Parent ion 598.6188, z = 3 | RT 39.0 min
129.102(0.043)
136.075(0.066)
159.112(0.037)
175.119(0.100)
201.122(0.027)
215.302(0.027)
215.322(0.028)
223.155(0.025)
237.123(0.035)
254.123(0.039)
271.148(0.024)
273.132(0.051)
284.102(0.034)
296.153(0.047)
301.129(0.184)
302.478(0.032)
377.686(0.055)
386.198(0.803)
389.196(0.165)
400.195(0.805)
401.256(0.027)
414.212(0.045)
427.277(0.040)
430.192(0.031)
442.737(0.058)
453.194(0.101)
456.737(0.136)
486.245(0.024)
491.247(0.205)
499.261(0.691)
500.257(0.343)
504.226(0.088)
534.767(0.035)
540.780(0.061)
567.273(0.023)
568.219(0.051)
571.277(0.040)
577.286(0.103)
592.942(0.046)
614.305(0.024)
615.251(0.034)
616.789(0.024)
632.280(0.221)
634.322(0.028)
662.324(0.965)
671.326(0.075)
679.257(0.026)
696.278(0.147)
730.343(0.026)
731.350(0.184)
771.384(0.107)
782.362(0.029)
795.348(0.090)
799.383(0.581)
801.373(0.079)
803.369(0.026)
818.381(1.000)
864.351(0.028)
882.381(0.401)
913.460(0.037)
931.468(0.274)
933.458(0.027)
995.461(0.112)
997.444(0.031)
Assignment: NRLDYHISVQDM[+15.9949]MR
Posterior probability: 55%
Other possibilities: NRLDYHISVQDMM[+15.9949]R (prob. 45%)
The doubt is over which residue is modified.
Measured neutral mass: 1792.835 Da
Interpreted peaks (top candidate):
- y7-CH4SO, 818.381
- b5, 662.324
- b6²⁺, 400.195
- b4, 499.261
- b6, 799.383
- y7, 882.381
- b8²⁺, 500.257
- y8-CH4SO, 931.468
- y5-CH4SO, 632.280
- b8-H2O²⁺, 491.247
- int. YH, 301.129
- y6-CH4SO, 731.350
- y3-CH4SO, 389.196
- y5, 696.278
- b7²⁺, 456.737
- y8, 995.461
- a6, 771.384
- prec-CH4SO³⁺, 577.286
- y3, 453.194
- y1, 175.119
- y6, 795.348
- y4-CH4SO, 504.226
- b11²⁺, 671.326
- immonium Y, 136.075
- b9-H2O²⁺, 540.780
- y4, 568.219
- int. YH-CO, 273.132
- prec-NH3³⁺, 592.942
- int. YHI, 414.212
- b2-NH3, 254.123
- int. SVQD, 430.192
- b6-NH3, 782.362
- int. IS, 201.122
- y5-NH3, 679.257
- b2, 271.148

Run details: Species: Rattus norvegicus. Conditions of this sample: material: cardiac mitochondria; treatment: ex vivo ischemia-reperfusion; medium: hyperglycemic Krebs-Henseleit buffer. Digestion of the proteins employed trypsin. Instrument: Q Exactive HF.